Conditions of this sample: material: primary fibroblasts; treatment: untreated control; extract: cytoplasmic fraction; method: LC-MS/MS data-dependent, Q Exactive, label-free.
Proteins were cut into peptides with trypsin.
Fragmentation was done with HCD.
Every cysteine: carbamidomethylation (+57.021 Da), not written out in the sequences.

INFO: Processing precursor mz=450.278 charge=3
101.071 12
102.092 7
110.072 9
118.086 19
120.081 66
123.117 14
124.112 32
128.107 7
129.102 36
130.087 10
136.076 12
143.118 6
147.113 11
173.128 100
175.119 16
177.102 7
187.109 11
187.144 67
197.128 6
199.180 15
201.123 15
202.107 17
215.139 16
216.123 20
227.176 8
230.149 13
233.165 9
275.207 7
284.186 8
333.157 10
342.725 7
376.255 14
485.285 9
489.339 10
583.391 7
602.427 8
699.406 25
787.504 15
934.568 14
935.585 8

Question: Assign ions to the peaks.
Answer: 173.128 = a2, 120.081 = F immonium, 129.102 = y1-H2O, 787.504 = y7, 201.123 = b2, 376.255 = y3, 934.568 = y8, 101.071 = Q immonium, 147.113 = y1, 130.087 = y1-NH3, 489.339 = y4, 333.157 = internal-FGQ, 602.427 = y5, 275.207 = y2

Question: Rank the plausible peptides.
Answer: SLTLFGQLLTKK
Match probability: 99%